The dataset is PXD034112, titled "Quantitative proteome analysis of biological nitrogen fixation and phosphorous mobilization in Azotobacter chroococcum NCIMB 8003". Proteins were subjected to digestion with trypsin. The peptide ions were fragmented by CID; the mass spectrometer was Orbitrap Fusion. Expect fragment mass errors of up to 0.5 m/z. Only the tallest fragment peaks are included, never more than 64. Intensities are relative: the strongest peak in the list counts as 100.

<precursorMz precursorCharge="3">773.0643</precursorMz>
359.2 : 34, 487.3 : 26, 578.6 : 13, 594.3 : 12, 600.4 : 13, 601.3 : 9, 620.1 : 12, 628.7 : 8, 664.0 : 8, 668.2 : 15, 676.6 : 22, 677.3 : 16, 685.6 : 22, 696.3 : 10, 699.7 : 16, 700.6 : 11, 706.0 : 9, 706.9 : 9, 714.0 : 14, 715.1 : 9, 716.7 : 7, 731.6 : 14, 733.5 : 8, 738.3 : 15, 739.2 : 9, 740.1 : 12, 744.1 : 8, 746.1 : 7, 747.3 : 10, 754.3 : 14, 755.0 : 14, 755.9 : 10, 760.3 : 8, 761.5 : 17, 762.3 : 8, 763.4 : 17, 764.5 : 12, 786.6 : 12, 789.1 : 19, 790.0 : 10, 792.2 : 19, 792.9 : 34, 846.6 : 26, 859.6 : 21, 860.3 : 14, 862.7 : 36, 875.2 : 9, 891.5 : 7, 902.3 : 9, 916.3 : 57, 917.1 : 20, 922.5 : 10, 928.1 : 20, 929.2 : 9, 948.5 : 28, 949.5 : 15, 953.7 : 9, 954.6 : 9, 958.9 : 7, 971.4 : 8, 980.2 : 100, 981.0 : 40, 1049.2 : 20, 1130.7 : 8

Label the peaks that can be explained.
359.2 → y3 +PSR
487.3 → y4 +Q
600.4 → y5 +L
763.4 → y6 +Y
891.5 → y7 +Q
948.5 → y8 +G
761.5 → y13^2
578.6 → b9^2
685.6 → b11^2 +TL
714.0 → b12^2 +G
859.6 → b14^2 +QY
916.3 → b15^2 +L
980.2 → b16^2 +Q
949.5 → y8 iso1

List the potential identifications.
MREHEIDMLTLGQYLQPSR 0.99